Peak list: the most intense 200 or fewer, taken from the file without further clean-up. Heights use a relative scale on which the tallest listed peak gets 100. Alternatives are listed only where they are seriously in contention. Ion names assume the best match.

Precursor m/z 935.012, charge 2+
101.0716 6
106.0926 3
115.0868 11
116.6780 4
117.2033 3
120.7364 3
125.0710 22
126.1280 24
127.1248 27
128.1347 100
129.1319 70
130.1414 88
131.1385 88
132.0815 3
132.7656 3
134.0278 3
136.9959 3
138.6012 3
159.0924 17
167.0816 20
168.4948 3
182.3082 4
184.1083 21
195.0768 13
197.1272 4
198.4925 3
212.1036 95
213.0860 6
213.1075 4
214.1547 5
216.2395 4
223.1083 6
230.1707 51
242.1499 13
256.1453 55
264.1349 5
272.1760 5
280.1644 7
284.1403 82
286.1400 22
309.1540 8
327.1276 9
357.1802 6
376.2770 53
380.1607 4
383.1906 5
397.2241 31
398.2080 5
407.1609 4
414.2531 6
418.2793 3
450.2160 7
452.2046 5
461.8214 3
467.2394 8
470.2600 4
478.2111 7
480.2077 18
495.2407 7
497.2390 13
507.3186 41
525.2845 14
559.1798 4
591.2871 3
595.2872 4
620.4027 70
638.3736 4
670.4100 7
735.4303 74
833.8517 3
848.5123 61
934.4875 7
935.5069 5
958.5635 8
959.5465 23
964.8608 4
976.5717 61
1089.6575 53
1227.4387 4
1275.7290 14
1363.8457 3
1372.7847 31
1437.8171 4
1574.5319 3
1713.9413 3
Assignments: 376.28 (y1+); 507.32 (y2+); 620.40 (y3+); 735.43 (y4+); 848.51 (y5+); 976.57 (y6+); 1089.66 (y7+); 1275.73 (y8+); 638.37 (y8++); 1372.78 (y9+); 286.14 (b3+); 383.19 (b4+); 497.24 (b5+); 958.56 (y6-H2O+); 959.55 (y6-NH3+); 480.21 (b5-NH3+); 184.11 (internal PN-CO); 212.10 (internal PN); 213.09 (internal DP); 214.15 (internal LQ-CO); 242.15 (internal LQ); 256.15 (internal PW-CO); 284.14 (internal PW); 309.15 (internal PNP); 357.18 (internal QID); 397.22 (internal PWL); 470.26 (internal LQID); 525.28 (internal PWLQ); 101.07 (Q immonium); 159.09 (W immonium); 230.17 (tag ion); 126.13 (tag reporter); 127.12 (tag reporter); 128.13 (tag reporter); 129.13 (tag reporter); 130.14 (tag reporter); 131.14 (tag reporter); 213.11 (internal PN iso1)
What it could be:
1. IGDPNPWLQIDLMK[TMT6plex] (confidence 0.99)
Theoretical neutral mass: 1868.0069 Da
Intensity explained: 84%
Cleavages seen: 11 of 13
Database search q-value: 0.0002
Observed mass: 1868.009 Da
Residues the ladder does not order: I1-D3

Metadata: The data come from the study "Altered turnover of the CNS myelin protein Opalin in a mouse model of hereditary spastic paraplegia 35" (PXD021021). Sample origin: Mus musculus. The sample: material: brain myelin; mixed conditions: wild type and FA2H knockout at 6, 13 and 17 months. The proteins were cleaved with trypsin. Run on LTQ Orbitrap Velos. Multiply charged fragments may be listed at their singly charged m/z, since the data were charge-deconvoluted.